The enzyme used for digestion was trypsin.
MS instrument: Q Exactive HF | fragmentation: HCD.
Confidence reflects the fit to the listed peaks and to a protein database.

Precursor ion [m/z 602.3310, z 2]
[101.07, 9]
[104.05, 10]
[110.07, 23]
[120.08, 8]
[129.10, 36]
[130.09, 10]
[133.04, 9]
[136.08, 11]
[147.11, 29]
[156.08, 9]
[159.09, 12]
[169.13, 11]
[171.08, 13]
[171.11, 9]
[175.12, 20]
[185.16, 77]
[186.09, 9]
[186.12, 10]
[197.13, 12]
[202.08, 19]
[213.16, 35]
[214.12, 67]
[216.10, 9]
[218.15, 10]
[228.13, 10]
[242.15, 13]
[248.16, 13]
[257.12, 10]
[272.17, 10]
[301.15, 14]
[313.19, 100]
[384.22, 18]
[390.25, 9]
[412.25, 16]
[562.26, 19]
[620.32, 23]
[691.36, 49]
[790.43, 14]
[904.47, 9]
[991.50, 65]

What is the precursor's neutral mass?
1202.647 Da, the result of (m/z minus 1.00728) times 2.

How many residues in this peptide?
Number of residues: 12.

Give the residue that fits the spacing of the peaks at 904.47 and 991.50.
The two peaks differ by 87.03; this matches serine (S), residue mass 87.03.

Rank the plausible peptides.
IVSNVAGSVETK (high)

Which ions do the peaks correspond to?
- 129.10: y1-18
- 130.09: y1-17
- 147.11: y1
- 185.16: a2
- 213.16: b2
- 216.10: internal AGS
- 228.13: internal VAG
- 248.16: y2
- 301.15: internal VSN
- 620.32: y6
- 691.36: y7
- 790.43: y8
- 904.47: y9
- 991.50: y10

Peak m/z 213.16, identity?
m/z 213.16: b2, the first 2 residues (IV), charge 1+.

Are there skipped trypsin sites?
Missed cleavages: none.

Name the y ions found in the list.
y1, y2, y6, y7, y8, y9 and y10.